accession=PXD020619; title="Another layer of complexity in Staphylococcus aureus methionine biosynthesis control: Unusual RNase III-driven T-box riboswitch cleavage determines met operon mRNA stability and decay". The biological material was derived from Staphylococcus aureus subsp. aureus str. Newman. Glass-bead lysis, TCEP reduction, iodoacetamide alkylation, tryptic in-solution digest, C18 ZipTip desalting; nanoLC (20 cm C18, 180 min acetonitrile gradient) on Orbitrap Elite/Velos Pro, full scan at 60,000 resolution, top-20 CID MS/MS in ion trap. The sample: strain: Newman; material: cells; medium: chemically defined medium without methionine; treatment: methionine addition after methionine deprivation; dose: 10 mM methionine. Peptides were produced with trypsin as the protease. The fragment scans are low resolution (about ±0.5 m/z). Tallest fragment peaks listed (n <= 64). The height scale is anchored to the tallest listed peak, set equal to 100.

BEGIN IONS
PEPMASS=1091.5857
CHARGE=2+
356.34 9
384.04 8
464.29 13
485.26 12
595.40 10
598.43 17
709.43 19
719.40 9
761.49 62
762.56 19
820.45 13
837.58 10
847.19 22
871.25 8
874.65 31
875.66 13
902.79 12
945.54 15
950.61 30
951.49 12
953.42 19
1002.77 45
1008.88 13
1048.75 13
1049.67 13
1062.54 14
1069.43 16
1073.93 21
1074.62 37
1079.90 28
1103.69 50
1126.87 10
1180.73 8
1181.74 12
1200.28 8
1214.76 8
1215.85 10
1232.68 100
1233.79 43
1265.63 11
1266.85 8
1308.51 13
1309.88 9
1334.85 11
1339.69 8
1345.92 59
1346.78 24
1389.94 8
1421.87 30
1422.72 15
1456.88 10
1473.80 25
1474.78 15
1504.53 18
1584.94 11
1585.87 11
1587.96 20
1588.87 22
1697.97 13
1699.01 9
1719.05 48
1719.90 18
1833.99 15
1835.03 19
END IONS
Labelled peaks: y4 at 485.26; y5 at 598.43; y6 at 761.49; y7 at 874.65; y8 at 945.54; y9 at 1002.77; y10 at 1103.69; y11 at 1232.68; y12 at 1345.92; y13 at 1473.80; y14 at 1587.96; y15 at 1719.05; y16 at 1833.99; b4 at 464.29; b5 at 595.40; b6 at 709.43; b7 at 837.58; b8 at 950.61; b10 at 1180.73; b13 at 1421.87; b14 at 1584.94; b15 at 1697.97; y11-H2O at 1214.76; y13-NH3 at 1456.88; b7-NH3 at 820.45; b9-NH3 at 1062.54; y6 iso1 at 762.56; y7 iso1 at 875.66; b8 iso1 at 951.49; y11 iso1 at 1233.79; y12 iso1 at 1346.78; b13 iso1 at 1422.72; y13 iso1 at 1474.78; b14 iso1 at 1585.87; y14 iso1 at 1588.87; b15 iso1 at 1699.01; y15 iso1 at 1719.90; y16 iso1 at 1835.03
Proposed peptides:
  K[+8.0142]LVDMNQIETGAIYIQATR[+10.0083] - 99%
Modifications: a heavy SILAC label on K1 and a heavy SILAC label on R19; Calculated monoisotopic mass: 2181.1583 Da; Precursor error: -0.6 ppm; Matched intensity: 72%; Bonds covered: 13 of 18; Precursor neutral mass: 2181.157 Da; Stretches of unproven order: K1-V3, Q16-R19